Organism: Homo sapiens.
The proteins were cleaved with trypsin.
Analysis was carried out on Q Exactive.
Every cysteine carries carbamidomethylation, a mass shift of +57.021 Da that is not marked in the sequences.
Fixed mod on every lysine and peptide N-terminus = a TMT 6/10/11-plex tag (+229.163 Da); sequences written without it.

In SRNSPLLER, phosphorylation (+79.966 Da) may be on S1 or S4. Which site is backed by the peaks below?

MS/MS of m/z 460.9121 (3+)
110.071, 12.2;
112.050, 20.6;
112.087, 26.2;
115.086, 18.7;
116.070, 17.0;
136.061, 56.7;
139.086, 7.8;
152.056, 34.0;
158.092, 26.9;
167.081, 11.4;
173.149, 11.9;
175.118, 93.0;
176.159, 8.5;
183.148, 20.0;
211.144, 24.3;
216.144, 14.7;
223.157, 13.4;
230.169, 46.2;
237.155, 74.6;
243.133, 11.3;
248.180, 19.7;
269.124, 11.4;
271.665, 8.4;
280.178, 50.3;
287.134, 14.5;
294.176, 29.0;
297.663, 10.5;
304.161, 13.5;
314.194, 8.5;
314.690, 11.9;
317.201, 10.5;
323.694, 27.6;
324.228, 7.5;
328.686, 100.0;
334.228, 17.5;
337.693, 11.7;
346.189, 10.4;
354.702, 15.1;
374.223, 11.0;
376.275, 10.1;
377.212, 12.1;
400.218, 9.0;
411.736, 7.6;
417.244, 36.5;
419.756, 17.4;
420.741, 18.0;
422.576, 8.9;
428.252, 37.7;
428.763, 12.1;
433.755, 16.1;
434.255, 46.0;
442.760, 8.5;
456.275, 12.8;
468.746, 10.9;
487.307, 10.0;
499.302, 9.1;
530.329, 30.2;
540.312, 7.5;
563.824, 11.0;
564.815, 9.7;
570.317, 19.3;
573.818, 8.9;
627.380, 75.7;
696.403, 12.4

site: S4 | peptide: SRNS(ph)PLLER. Modification at S4 explains b2²⁺ at 237.155, b3²⁺ at 294.176 and b1 at 317.201; modification at S1 does not.

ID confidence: 0.99
Ions assigned:
112.087 → R-NH3 immonium
158.092 → y1-NH3
175.118 → y1
183.148 → int PL-CO
211.144 → int PL
230.169 → cleaved tag
237.155 → b2²⁺
243.133 → int LE
287.134 → y2-NH3
294.176 → b3²⁺
304.161 → y2
314.194 → y5²⁺
317.201 → b1
324.228 → int PLL
328.686 → b4-H3PO4²⁺
377.212 → b5-H3PO4²⁺
400.218 → y3-NH3
417.244 → y3
428.252 → prec-H3PO4³⁺
433.755 → b6-H3PO4²⁺
456.275 → b2-NH3
530.329 → y4
570.317 → b3-NH3
627.380 → y5
696.403 → y6-H3PO4